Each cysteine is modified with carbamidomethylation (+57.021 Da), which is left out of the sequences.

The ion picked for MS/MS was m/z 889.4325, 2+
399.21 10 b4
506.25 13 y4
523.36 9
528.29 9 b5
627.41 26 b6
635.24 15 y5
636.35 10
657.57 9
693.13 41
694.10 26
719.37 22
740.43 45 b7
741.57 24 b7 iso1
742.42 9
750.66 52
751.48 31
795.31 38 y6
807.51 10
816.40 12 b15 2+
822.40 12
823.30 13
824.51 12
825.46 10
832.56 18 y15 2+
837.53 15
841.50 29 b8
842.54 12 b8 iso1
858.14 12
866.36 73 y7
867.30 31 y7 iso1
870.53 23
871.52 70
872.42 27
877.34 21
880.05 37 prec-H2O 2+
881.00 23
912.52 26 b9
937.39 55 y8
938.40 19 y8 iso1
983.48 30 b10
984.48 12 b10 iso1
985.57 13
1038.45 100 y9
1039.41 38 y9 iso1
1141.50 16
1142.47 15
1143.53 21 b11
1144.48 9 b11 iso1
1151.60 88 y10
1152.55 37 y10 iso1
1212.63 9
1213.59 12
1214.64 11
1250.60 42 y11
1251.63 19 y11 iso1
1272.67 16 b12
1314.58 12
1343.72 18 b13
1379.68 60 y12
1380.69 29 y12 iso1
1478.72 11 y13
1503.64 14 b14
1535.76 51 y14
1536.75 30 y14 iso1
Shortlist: {"NKGVEVLTAACEACQK": "near certain, 99%"}
Modifications: only the fixed ones
Calculated monoisotopic mass: 1776.8499 Da
Precursor mass error: +0.3 ppm
Source protein: S1 motif domain-containing protein (CHLRE_12g490000v5, A0A2K3D261)
Position in protein: 250-265
Taxon: Chlamydomonas reinhardtii
Precursor neutral mass: 1776.850 Da

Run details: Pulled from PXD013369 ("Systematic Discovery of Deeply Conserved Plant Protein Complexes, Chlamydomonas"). Source organism: Chlamydomonas reinhardtii. Conditions of this sample: run type: fraction series; material: whole cells; fraction: 50. Proteolytic enzyme: trypsin. Fragmentation: CID. The fragment scans are low resolution (about ±0.5 m/z).